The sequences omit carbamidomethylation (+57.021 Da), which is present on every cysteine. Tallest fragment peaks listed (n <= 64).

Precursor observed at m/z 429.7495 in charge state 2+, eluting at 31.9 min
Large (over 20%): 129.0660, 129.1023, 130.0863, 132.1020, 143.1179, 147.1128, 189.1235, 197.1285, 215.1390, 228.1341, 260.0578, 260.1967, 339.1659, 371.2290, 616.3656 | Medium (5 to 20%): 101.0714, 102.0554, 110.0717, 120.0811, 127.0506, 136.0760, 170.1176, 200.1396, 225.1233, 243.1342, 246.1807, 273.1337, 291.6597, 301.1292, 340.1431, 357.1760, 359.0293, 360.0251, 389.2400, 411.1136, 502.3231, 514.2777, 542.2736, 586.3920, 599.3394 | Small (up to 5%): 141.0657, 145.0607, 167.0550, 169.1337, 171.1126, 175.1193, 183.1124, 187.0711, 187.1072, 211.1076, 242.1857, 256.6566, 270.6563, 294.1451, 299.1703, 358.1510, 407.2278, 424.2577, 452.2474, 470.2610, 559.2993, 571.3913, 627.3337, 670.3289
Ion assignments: 147.11 = y1 | 260.20 = y2 | 389.24 = y3 | 502.32 = y4 | 616.37 = y5 | 243.13 = b2 | 357.18 = b3 | 470.26 = b4 | 129.10 = y1-H2O | 130.09 = y1-NH3 | 242.19 = y2-H2O | 371.23 = y3-H2O | 599.34 = y5-NH3 | 225.12 = b2-H2O | 339.17 = b3-H2O | 452.25 = b4-H2O | 102.06 = a1 | 215.14 = a2 | 200.14 = internal-IN-CO | 228.13 = internal-IN
Possible identities:
1) EINLEIK (secure)
Matched intensity: 48% | Backbone bonds with an ion: 5 of 6 | Neutral mass: 857.484 Da

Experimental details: Peptides were generated by digestion with trypsin. The measurements used Q Exactive HF as the mass spectrometer and HCD for fragmentation.